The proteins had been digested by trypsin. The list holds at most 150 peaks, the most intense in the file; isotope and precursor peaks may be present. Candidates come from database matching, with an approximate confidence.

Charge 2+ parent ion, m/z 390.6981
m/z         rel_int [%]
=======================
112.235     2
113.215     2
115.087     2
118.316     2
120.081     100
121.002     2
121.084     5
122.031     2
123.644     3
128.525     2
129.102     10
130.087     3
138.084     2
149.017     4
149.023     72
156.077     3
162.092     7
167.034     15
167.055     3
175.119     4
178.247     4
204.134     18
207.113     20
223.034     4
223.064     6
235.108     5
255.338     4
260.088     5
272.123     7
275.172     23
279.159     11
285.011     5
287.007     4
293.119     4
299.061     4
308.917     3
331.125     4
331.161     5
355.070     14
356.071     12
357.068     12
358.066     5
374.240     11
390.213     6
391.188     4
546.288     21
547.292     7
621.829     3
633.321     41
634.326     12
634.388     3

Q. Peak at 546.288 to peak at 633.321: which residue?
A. The two peaks differ by 87.033; this matches serine (S), residue mass 87.032.

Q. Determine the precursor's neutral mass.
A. Subtract 1.00728 from the m/z and multiply the result by 2: 779.382 Da.

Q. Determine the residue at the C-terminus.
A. That is lysine (K).

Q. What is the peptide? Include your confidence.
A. FSGDVAGK - 98%

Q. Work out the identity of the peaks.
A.
204.134	y2
275.172	y3
374.240	y4
546.288	y6
633.321	y7
235.108	b2
129.102	y1-H2O
130.087	y1-NH3
207.113	a2
260.088	int. SGD
272.123	int. GDV
120.081	immonium F
121.084	immonium F iso1
547.292	y6 iso1
634.326	y7 iso1